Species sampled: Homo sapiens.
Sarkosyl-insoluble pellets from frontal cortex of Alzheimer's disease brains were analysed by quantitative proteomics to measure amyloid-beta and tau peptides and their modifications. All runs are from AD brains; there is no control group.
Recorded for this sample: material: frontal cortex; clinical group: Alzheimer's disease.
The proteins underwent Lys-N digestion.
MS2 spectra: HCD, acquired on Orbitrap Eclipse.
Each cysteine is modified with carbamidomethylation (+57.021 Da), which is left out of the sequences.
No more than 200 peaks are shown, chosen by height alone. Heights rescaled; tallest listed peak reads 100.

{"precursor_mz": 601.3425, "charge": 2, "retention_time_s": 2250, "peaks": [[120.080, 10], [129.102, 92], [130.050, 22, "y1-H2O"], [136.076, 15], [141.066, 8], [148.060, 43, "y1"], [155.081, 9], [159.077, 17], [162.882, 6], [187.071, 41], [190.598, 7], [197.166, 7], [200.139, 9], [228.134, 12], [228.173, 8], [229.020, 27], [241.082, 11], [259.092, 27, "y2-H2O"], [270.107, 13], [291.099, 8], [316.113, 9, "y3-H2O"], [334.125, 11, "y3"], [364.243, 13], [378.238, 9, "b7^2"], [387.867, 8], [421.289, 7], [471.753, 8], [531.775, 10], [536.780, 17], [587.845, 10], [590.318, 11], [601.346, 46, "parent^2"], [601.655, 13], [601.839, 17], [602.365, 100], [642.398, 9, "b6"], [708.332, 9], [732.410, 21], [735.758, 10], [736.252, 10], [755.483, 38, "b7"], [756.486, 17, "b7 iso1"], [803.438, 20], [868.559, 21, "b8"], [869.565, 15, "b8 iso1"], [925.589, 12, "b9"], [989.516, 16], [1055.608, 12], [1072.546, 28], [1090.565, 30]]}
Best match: KKATVNLLGEE
ID confidence: 99%
Could also be: nothing close
Mods: none
Source protein: Receptor expression-enhancing protein 5 (REEP5, Q00765)
Position in protein: 175-185
Observed mass: 1200.670 Da